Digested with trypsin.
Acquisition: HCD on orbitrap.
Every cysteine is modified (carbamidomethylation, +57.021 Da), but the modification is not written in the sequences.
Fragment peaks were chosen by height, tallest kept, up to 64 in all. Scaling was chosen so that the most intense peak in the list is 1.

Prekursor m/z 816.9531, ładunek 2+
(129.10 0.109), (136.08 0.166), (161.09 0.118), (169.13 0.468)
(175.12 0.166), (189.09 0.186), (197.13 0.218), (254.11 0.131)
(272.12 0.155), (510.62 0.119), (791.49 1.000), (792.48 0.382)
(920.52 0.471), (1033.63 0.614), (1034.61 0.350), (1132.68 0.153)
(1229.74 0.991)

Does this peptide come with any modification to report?
Nope.

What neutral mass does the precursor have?
The expression (m/z − 1.00728) × 2 evaluates to 1631.892 Da.

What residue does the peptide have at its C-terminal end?
The residue is arginine (R).

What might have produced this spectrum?
STTNPVLEPLVAVHR
Est. probability: 0.90
Other candidates: -

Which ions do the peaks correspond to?
175.12 is y1; 791.49 is y7; 1132.68 is y10; 1229.74 is y11; 189.09 is b2; 272.12 is b3-H2O; 161.09 is a2; 169.13 is internal PV-CO; 197.13 is internal PV